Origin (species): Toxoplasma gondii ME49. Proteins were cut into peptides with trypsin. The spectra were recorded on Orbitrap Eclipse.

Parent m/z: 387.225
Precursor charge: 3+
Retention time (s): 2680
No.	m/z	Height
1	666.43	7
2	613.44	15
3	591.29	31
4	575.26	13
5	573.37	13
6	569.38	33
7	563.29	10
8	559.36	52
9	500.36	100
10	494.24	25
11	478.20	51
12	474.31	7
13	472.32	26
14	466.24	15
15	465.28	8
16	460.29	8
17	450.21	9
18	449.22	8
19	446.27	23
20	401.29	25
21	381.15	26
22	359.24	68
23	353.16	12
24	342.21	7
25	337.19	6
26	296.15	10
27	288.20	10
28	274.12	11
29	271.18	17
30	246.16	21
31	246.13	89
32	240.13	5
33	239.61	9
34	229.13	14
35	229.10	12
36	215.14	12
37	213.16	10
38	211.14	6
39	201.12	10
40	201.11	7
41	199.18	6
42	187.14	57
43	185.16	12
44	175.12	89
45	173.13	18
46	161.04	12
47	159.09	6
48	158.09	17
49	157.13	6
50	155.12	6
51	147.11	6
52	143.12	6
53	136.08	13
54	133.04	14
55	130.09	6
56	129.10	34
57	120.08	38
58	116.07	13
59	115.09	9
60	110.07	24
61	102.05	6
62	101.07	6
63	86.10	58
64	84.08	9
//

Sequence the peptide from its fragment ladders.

Precursor record: m/z 387.225 | charge 3+ | neutral mass 1158.653 Da.

y series | from C-terminus | start H2O + H+ (19.018):
y1 175.12: +156.10 = R
y2 246.16: +71.04 = A
y3 359.24: +113.08 = L/I
y4 472.32: +113.08 = L/I
y5 569.38: +97.06 = P
y6 666.43: +97.05 = P
Interval from the last y ion to the full peptide (MH+): 493.23 = residues left unassigned

Beginning at a proton (1.007), read the b ions from the N-terminus:
b(n) 381.15: +380.14 = residues left unassigned
b(n) 494.24: +113.09 = L/I
b(n) 591.29: +97.05 = P

From these steps alone: [380.14 Da]LPPLLAR. Leu and Ile weigh the same, so both are written L.

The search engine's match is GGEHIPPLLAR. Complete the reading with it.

380.14 Da is GGEH, whose residues add up to 380.144.
Calculated mass 1158.651 Da; observed 1158.653 Da.

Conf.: near certain
Marked peaks: 175.12 is y1, 246.16 is y2, 359.24 is y3, 472.32 is y4, 569.38 is y5, 666.43 is y6, 381.15 is b4, 494.24 is b5, 591.29 is b6, 296.15 is b6 2+, 158.09 is y1-NH3, 229.13 is y2-NH3, 342.21 is y3-NH3, 353.16 is a4, 466.24 is a5, 563.29 is a6, 86.10 is imm(L/I), 102.05 is imm(E), 110.07 is imm(H)